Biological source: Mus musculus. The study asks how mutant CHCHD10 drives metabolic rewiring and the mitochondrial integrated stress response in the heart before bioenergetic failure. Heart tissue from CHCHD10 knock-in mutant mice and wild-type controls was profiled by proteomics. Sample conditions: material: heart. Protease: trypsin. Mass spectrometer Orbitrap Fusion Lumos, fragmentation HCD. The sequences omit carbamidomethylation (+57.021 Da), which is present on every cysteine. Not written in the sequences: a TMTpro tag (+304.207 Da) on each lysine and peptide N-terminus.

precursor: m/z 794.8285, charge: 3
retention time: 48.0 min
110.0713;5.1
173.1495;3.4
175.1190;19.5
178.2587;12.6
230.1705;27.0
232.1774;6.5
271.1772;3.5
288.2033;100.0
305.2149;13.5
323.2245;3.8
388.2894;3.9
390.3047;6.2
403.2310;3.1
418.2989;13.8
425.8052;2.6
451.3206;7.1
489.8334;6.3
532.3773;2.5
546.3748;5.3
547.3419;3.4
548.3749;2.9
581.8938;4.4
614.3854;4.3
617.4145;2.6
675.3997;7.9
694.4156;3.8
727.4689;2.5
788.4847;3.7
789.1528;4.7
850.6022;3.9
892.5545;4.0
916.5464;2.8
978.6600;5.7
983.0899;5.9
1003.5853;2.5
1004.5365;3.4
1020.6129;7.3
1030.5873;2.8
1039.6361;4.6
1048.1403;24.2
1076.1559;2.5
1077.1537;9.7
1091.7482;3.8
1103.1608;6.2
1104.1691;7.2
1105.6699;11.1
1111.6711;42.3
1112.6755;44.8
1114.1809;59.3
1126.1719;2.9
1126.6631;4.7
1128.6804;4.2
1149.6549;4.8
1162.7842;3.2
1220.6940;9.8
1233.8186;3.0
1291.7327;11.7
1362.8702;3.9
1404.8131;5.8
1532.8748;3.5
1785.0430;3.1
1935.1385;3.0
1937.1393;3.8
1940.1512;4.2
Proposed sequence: LKQLAAEQGKDIR 99%
Theoretical neutral mass: 2381.4576 Da; Matched intensity: 47%; Backbone bonds with an ion: 11 of 12; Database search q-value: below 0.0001; Precursor neutral mass: 2381.464 Da; Order not shown by the fragments: G9-K10
Fragment annotation: y2 (288.2033), b11^2 (1048.1403), y1 (175.1190), b1 (418.2989), intact tag (305.2149), y9 (1291.7327), y8 (1220.6940), y6 (1020.6129), b3^2 (489.8334), a1 (390.3047), y12^2 (983.0899), y10 (1404.8131), b3 (978.6600), b4^2 (546.3748), y7 (1149.6549), parent-NH3^3 (789.1528), b5^2 (581.8938), y5 (892.5545), b7 (1362.8702), b2 (850.6022), b4 (1091.7482), y2-NH3 (271.1772), y11 (1532.8748), b5 (1162.7842), y3 (403.2310), b6 (1233.8186), b6^2 (617.4145), b2^2 (425.8052), y6-NH3 (1003.5853)